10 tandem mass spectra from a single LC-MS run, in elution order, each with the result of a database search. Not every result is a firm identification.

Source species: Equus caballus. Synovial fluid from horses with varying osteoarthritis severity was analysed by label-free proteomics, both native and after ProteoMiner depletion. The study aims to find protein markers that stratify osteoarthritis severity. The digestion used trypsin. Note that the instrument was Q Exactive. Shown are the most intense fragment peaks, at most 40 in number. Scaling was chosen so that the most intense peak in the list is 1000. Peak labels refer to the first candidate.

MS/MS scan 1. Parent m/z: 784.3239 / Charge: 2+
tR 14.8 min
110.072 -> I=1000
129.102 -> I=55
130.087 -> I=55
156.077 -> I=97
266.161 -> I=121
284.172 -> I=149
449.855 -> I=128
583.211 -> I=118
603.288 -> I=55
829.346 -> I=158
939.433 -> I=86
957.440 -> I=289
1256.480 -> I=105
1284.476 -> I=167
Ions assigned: 110.072 [imm(H)]; 129.102 [y(1)-H2O+]; 130.087 [y(1)-NH3+]; 266.161 [y(2)-H2O+]; 284.172 [y(2)+]; 603.288 [y(5)+]; 939.433 [y(8)-H2O+]; 957.440 [y(8)+]; 1256.480 [a(11)+]; 1284.476 [b(11)+]
Top hit: DDNEHPQEPAEHK with a sodium ion in place of a proton (+21.982 Da) (unlocalised) [40%]

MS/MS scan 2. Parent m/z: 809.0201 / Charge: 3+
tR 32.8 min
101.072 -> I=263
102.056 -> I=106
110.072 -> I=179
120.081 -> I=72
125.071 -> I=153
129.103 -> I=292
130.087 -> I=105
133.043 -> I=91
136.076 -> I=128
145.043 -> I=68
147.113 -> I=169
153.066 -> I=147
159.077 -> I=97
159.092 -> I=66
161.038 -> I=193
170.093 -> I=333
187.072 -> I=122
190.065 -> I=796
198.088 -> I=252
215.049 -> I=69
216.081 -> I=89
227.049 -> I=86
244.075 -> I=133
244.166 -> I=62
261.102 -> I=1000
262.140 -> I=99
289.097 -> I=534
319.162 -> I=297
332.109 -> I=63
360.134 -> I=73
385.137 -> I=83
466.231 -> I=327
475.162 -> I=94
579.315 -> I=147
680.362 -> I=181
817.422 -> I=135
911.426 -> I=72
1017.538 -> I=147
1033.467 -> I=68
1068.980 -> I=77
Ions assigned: 102.056 [imm(E)]; 110.072 [imm(H)]; 120.081 [imm(F)]; 129.103 [y(1)-H2O+]; 130.087 [y(1)-NH3+]; 133.043 [imm(C(cam))]; 147.113 [y(1)+]; 159.077 [int(SA)]; 187.072 [int(AD)]; 190.065 [a(1)+]; 261.102 [a(2)+]; 262.140 [y(2)+]; 289.097 [b(2)+]; 319.162 [y(3)+]; 332.109 [int(DES)]; 360.134 [b(3)+]; 466.231 [y(4)+]; 475.162 [b(4)+]; 579.315 [y(5)+]; 680.362 [y(6)+]; 817.422 [y(7)+]; 911.426 [y(16)++]; 1017.538 [y(9)+]; 1033.467 [y(18)++]; 1068.980 [y(19)++]
Top hit: [+57.0215]-C[+57.0215]AADESAENC[+57.0215]DKSLHTLFGDK [65%]

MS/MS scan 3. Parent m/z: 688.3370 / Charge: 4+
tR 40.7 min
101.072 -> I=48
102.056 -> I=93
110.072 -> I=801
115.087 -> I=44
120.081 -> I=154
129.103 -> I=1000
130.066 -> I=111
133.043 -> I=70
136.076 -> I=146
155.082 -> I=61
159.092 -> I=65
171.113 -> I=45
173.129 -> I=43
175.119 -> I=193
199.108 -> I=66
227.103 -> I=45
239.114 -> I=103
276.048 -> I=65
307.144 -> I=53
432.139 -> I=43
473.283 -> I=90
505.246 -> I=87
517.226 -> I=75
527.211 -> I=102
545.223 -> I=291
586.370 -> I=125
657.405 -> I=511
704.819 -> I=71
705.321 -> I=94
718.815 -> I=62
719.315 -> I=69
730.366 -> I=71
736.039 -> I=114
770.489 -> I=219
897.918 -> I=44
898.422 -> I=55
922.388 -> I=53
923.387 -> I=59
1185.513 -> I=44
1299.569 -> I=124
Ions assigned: 102.056 [imm(E)]; 110.072 [imm(H)]; 133.043 [imm(C(cam))]; 175.119 [y(1)+]; 199.108 [int(PE-CO)]; 227.103 [int(PE)]; 276.048 [a(2)+]; 432.139 [b(3)+]; 473.283 [y(4)+]; 517.226 [a(4)+]; 527.211 [b(4)-H2O+]; 545.223 [b(4)+]; 586.370 [y(5)+]; 657.405 [y(6)+]; 736.039 [y(19)+++]; 770.489 [y(7)+]; 922.388 [b(15)++]
Top hit: C[+39.9949]C[+57.0215]KLPESERLPC[+57.0215]SENHLALALNR [40%]

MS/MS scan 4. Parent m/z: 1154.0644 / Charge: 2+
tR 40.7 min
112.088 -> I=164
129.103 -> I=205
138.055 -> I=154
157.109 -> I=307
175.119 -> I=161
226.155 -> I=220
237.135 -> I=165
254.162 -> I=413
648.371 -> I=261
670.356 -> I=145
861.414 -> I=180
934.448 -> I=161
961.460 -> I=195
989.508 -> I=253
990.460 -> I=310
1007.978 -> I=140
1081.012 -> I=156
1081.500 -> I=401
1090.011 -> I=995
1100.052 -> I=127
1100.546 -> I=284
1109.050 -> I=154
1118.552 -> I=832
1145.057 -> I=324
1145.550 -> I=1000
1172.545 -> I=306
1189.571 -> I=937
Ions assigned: 112.088 [imm(R-NH3)]; 129.103 [y(1)-H2O+]; 226.155 [int(PK)]; 237.135 [b(2)-NH3+]; 254.162 [b(2)+]; 670.356 [y(5)+]; 961.460 [b(8)+]; 989.508 [y(8)+]; 1081.012 [b(18)++]; 1100.546 [y(9)-H2O+]; 1118.552 [y(9)+]; 1145.057 [precursor-H2O++]; 1145.550 [precursor-NH3++]; 1172.545 [b(10)-NH3+]; 1189.571 [b(10)+]
Top hit: RPC[+57.0215]FSALELDEGYVPKEFK, carrying a sodium ion in place of a proton (+21.982 Da) at an undetermined site [40%]

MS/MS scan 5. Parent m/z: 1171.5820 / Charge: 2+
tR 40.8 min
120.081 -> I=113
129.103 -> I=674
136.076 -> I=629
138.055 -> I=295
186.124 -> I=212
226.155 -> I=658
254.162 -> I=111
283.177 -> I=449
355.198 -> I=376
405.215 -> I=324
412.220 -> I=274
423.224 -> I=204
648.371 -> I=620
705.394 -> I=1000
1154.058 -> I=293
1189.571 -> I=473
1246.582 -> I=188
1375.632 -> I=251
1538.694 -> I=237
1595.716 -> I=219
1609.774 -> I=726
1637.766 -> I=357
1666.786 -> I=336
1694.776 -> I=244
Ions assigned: nothing assigned
Top hit: not identified

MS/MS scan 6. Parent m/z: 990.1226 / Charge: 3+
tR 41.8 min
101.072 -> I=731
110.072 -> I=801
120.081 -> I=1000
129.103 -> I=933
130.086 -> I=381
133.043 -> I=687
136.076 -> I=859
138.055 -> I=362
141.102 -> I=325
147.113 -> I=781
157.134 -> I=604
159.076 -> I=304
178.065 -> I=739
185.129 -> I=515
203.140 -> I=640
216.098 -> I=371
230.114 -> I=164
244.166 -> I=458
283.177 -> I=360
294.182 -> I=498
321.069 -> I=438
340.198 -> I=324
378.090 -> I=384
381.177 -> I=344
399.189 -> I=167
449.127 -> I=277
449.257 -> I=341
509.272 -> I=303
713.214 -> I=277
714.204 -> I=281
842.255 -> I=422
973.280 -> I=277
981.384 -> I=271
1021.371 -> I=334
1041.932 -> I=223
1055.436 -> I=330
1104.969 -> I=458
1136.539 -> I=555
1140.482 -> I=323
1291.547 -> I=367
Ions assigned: 101.072 [imm(Q)]; 120.081 [imm(F)]; 133.043 [a(1)+]; 185.129 [y(2)-H2O+]; 203.140 [y(2)+]; 321.069 [b(2)+]; 340.198 [int(GPK[+57.0215])]; 378.090 [b(3)+]; 449.127 [b(4)+]; 1021.371 [b(9)+]; 1055.436 [b(18)++]; 1104.969 [b(19)++]; 1140.482 [b(20)++]; 1291.547 [b(23)++]
Top hit: C[+57.0215]C[+57.0215]GAEDKEAC[+57.0215]FAEEGPK[+57.0215]LVASSQLALA [15%]; C[+57.0215]C[+57.0215]GAEDKEAC[+57.0215]FAE[+57.0215]EGPKLVASSQLALA [10%]; C[+57.0215]C[+57.0215]GAEDKEAC[+57.0215]FAEE[+57.0215]GPKLVASSQLALA [10%]

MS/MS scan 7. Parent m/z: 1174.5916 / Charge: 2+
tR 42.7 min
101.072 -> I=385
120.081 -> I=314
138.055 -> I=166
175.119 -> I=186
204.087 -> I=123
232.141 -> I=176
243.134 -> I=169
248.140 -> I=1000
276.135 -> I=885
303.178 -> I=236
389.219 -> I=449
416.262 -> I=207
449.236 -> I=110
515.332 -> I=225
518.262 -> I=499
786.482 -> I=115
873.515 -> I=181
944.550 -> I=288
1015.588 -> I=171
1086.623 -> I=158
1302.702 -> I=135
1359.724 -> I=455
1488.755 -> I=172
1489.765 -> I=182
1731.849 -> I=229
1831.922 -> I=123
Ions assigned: 101.072 [a(1)+]; 120.081 [imm(F)]; 175.119 [y(1)+]; 232.141 [y(2)+]; 243.134 [int(LE)]; 248.140 [a(2)+]; 276.135 [b(2)+]; 303.178 [y(3)+]; 389.219 [b(3)+]; 416.262 [y(4)+]; 515.332 [y(5)+]; 518.262 [b(4)+]; 786.482 [y(8)+]; 873.515 [y(9)+]; 944.550 [y(10)+]; 1015.588 [y(11)+]; 1086.623 [y(12)+]; 1302.702 [y(14)+]; 1359.724 [y(15)+]; 1488.755 [y(16)+]; 1489.765 [y(16)+ M+1]; 1731.849 [y(18)+]
Top hit: [+57.0215]-AFLEVNEEGSEAAASTAVVIAGR [75%]

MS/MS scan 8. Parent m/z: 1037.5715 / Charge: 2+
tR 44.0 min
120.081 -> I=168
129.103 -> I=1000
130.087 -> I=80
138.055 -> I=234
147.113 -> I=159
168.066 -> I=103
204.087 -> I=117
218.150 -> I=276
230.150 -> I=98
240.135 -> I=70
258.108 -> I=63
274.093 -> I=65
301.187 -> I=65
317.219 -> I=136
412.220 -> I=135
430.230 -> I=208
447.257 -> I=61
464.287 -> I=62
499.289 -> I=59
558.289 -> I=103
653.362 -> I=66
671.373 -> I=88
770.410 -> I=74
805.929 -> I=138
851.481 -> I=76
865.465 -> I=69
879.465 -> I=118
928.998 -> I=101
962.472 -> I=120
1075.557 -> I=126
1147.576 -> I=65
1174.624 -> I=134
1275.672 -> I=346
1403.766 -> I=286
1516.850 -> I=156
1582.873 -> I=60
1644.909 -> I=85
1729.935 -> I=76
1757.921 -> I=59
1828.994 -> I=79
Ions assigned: nothing assigned
Top hit: not identified

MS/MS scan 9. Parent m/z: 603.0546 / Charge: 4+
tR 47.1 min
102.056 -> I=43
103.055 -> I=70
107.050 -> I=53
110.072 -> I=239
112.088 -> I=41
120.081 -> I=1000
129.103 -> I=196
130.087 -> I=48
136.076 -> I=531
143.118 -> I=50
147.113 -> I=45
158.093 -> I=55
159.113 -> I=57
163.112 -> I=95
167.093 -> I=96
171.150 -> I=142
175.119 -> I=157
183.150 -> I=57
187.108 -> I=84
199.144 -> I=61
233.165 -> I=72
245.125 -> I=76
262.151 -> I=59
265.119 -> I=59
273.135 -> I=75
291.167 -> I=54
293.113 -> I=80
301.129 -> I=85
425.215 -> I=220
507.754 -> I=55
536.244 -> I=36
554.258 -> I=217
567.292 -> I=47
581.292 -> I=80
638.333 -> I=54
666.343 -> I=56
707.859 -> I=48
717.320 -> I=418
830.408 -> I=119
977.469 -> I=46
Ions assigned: 102.056 [imm(E)]; 110.072 [imm(H)]; 112.088 [imm(R-NH3)]; 120.081 [imm(F)]; 136.076 [imm(Y)]; 158.093 [y(1)-NH3+]; 175.119 [y(1)+]; 245.125 [y(2)-NH3+]; 262.151 [y(2)+]; 265.119 [int(YE-CO)]; 273.135 [a(2)+]; 293.113 [int(YE)]; 301.129 [b(2)+]; 425.215 [y(3)+]; 507.754 [b(8)++]; 536.244 [y(4)-H2O+]; 554.258 [y(4)+]; 581.292 [b(9)++]; 666.343 [b(11)++]; 707.859 [b(12)-H2O++]; 717.320 [y(5)+]; 830.408 [y(6)+]; 977.469 [y(7)+]
Top hit: HYKDAK[+57.0215]DVFLGTFLYEYSR [20%]; HYK[+57.0215]DAKDVFLGTFLYEYSR [20%]; [+57.0215]-HYKDAKDVFLGTFLYEYSR [10%]; HYKDAKD[+57.0215]VFLGTFLYEYSR [10%]

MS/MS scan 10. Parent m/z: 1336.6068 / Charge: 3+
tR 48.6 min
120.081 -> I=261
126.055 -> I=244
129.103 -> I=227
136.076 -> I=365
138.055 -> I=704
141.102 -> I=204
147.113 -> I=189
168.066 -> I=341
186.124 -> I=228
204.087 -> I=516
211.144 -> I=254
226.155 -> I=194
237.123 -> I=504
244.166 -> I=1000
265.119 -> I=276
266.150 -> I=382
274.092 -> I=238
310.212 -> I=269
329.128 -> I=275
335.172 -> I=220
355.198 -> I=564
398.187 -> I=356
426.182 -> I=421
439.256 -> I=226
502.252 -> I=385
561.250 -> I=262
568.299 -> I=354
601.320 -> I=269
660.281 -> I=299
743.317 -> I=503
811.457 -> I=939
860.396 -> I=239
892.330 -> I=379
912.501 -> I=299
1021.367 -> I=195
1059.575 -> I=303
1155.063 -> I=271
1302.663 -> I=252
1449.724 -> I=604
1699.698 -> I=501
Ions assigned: 120.081 [imm(F)]; 129.103 [y(1)-H2O+]; 136.076 [imm(Y)]; 147.113 [y(1)+]; 211.144 [int(PL)]; 226.155 [y(2)-H2O+]; 237.123 [a(2)+]; 244.166 [y(2)+]; 265.119 [b(2)+]; 266.150 [int(PPA)]; 310.212 [int(PLV)]; 329.128 [int(PAC[+57.0215])]; 355.198 [y(3)-H2O+]; 426.182 [int(PPAC[+57.0215])]; 439.256 [int(PLVE)]; 502.252 [y(4)+]; 568.299 [int(PLVEE)]; 601.320 [y(5)+]; 660.281 [int(PPAC[+57.0215]YA)]; 811.457 [y(7)+]; 912.501 [y(8)+]; 1059.575 [y(9)+]; 1155.063 [y(20)++]; 1302.663 [y(11)+]; 1449.724 [y(12)+]; 1699.698 [b(14)+]
Top hit: TYEATLEK[+57.0215]C[+57.0215]C[+57.0215]AEADPPAC[+57.0215]YATVFDQFTPLVEEPK [10%]; TYE[+57.0215]ATLEKC[+57.0215]C[+57.0215]AEADPPAC[+57.0215]YATVFDQFTPLVEEPK [10%]; TYEATLEKC[+57.0215]C[+57.0215]AE[+57.0215]ADPPAC[+57.0215]YATVFDQFTPLVEEPK [5%]; TYEATLE[+57.0215]KC[+57.0215]C[+57.0215]AEADPPAC[+57.0215]YATVFDQFTPLVEEPK [5%]